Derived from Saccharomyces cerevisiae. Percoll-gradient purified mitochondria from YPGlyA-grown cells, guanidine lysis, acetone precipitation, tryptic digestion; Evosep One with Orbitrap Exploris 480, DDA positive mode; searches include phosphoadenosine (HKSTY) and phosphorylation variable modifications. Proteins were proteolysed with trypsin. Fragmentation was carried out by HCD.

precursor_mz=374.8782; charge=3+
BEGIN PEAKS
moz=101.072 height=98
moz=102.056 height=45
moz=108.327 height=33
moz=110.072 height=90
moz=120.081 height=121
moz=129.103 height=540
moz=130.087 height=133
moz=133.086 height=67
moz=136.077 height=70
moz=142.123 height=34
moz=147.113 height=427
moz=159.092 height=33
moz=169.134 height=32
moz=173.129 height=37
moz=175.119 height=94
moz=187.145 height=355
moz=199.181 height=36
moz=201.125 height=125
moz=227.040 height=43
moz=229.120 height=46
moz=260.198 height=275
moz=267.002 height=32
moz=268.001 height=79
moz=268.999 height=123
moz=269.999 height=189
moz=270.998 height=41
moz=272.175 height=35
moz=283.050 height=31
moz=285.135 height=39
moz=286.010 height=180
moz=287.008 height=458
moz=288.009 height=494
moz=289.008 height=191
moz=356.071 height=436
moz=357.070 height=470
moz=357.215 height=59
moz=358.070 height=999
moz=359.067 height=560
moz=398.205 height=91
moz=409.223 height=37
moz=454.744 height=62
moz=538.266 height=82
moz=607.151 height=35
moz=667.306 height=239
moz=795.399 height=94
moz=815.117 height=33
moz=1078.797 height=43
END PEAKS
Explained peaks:
  102.056 imm(E)
  120.081 imm(F)
  175.119 y1
  187.145 a2
  398.205 y6++
  409.223 y3
  454.744 y7++
  538.266 y4
  667.306 y5
  795.399 y6
Candidates: {"TILKEESFR": 0.90}
PTMs: none | Formula: C50H83N13O16 | Precursor mass error: +4.2 ppm | Intensity explained: 16% | Backbone bonds with an ion: 6 of 8 | Organism: Saccharomyces cerevisiae | Neutral mass: 1121.613 Da